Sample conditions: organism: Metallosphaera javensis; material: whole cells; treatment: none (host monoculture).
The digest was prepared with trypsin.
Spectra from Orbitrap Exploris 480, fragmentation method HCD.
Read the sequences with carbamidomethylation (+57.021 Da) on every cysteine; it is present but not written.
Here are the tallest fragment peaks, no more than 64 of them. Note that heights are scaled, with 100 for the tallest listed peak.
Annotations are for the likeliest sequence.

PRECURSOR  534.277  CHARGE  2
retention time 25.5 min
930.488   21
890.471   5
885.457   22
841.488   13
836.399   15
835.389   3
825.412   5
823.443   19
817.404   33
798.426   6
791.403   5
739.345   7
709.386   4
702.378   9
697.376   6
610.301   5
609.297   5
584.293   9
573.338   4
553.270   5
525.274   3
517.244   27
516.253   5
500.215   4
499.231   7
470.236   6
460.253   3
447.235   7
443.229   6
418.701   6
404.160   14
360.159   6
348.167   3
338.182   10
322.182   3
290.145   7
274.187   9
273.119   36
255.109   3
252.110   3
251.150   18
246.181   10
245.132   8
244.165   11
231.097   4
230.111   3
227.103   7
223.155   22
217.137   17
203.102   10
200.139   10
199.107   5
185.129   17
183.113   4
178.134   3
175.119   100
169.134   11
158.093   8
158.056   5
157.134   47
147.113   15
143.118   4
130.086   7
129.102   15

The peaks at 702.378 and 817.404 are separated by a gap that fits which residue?
Between the peaks lies a gap of 115.026, matching aspartate (D), for which the residue mass is 115.027.

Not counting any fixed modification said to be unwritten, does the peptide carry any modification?
No.

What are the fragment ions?
175.119	y(1)+
274.187	y(2)+
460.253	y(4)+
573.338	y(5)+
702.378	y(6)+
817.404	y(7)+
930.488	y(8)+
251.150	b(2)+
158.093	y(1)-NH3+
443.229	y(4)-NH3+
348.167	b(3)-H2O+
223.155	a(2)+
338.182	a(3)+
525.274	parent-H2O++

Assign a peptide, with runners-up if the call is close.
HLDEIGEVR
Estimated confidence: secure

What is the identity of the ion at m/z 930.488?
For m/z 930.488, the assignment is y(8)+: the last 8 residues (LDEIGEVR), charge 1+.

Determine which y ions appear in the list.
y1, y2, y4, y5, y6, y7 and y8.